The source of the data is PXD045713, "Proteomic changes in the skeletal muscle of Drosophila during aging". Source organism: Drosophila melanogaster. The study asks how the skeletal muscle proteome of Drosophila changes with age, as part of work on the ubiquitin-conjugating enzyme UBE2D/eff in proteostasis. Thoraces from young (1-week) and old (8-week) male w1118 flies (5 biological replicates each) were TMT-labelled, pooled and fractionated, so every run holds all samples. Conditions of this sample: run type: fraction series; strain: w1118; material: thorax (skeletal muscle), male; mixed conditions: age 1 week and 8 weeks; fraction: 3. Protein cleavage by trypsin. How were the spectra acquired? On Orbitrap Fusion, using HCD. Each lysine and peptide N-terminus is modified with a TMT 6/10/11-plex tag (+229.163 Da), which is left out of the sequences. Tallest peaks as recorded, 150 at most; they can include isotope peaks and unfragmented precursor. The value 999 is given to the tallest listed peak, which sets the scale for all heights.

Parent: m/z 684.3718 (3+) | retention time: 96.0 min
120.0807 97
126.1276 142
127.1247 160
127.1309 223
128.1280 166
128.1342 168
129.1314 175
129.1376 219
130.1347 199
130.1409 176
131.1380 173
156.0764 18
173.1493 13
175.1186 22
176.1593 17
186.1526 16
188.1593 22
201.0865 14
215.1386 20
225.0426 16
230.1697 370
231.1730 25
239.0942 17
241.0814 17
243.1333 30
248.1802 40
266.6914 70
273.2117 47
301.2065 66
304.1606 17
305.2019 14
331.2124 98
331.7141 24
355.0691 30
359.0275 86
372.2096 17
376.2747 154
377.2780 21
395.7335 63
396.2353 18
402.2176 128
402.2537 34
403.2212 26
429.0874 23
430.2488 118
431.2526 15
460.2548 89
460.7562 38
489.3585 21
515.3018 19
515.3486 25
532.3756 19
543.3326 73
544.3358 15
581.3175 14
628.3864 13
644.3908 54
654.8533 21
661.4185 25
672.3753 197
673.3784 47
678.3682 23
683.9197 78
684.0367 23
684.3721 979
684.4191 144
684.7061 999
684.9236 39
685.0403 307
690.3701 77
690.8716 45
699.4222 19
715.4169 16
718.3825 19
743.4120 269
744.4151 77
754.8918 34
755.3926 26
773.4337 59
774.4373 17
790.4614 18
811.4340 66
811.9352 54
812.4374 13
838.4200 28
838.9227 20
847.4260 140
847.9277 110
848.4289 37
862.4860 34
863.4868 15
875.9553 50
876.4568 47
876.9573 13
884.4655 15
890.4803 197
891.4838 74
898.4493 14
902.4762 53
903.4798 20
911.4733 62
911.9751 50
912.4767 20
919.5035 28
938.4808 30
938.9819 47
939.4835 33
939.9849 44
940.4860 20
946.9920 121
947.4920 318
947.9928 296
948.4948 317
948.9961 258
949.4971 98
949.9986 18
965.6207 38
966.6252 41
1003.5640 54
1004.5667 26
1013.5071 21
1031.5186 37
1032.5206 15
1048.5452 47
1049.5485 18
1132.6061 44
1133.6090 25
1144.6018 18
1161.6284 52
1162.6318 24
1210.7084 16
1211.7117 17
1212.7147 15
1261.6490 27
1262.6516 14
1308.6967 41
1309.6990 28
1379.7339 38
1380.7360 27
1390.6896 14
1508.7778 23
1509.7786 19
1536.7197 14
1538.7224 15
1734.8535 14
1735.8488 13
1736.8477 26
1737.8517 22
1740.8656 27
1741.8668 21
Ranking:
  AELEAFLEEEERK (confidence 0.99)
Molecular formula: C85[13C]8H149N19[15N]2O30
Theoretical neutral mass: 2050.0988 Da
Share of listed intensity explained: 71%
Protein: Eukaryotic translation initiation factor 4G1, isoform B (eIF4G1, A8DZ29)
Protein positions: 1129-1141
Species: Drosophila melanogaster
Neutral mass: 2050.094 Da
Stretches of unproven order: none
What each peak is: 376.2747 [y1], 532.3756 [y2], 266.6914 [y2^2+], 661.4185 [y3], 331.2124 [y3^2+], 790.4614 [y4], 395.7335 [y4^2+], 919.5035 [y5], 460.2548 [y5^2+], 1048.5452 [y6], 1161.6284 [y7], 581.3175 [y7^2+], 1308.6967 [y8], 654.8533 [y8^2+], 1379.7339 [y9], 690.3701 [y9^2+], 1508.7778 [y10], 754.8918 [y10^2+], 811.4340 [y11^2+], 875.9553 [y12^2+], 301.2065 [b1], 430.2488 [b2], 543.3326 [b3], 672.3753 [b4], 743.4120 [b5], 890.4803 [b6], 1003.5640 [b7], 1132.6061 [b8], 1261.6490 [b9], 1390.6896 [b10], 838.4200 [b12^2+], 515.3486 [y2-NH3], 644.3908 [y3-NH3], 773.4337 [y4-NH3], 902.4762 [y5-NH3], 1031.5186 [y6-NH3], 1144.6018 [y7-NH3], 273.2117 [a1], 402.2537 [a2], 715.4169 [a5], 862.4860 [a6], 678.3682 [precursor-H2O^3+], 684.3721 [precursor^3+], 201.0865 [int(EA)], 215.1386 [int(EL-CO)], 243.1333 [int(EL)], 120.0807 [Imm-F], 230.1697 [cleaved tag], 126.1276 [reporter ion], 127.1247 [reporter ion], 127.1309 [reporter ion], 128.1280 [reporter ion], 128.1342 [reporter ion], 129.1314 [reporter ion], 129.1376 [reporter ion], 130.1347 [reporter ion], 130.1409 [reporter ion], 131.1380 [reporter ion], 231.1730 [cleaved tag iso1], 331.7141 [y3^2+ iso1], 377.2780 [y1 iso1], 396.2353 [y4^2+ iso1], 431.2526 [b2 iso1], 460.7562 [y5^2+ iso1], 544.3358 [b3 iso1], 673.3784 [b4 iso1], 684.7061 [precursor^3+ iso1], 685.0403 [precursor^3+ iso2], 690.8716 [y9^2+ iso1], 744.4151 [b5 iso1], 755.3926 [y10^2+ iso1], 774.4373 [y4-NH3 iso1], 811.9352 [y11^2+ iso1], 812.4374 [y11^2+ iso2], 838.9227 [b12^2+ iso1], 863.4868 [a6 iso1], 876.4568 [y12^2+ iso1], 876.9573 [y12^2+ iso2], 891.4838 [b6 iso1], 903.4798 [y5-NH3 iso1], 1004.5667 [b7 iso1], 1032.5206 [y6-NH3 iso1], 1049.5485 [y6 iso1], 1133.6090 [b8 iso1], 1162.6318 [y7 iso1], 1262.6516 [b9 iso1], 1309.6990 [y8 iso1], 1380.7360 [y9 iso1], 1509.7786 [y10 iso1]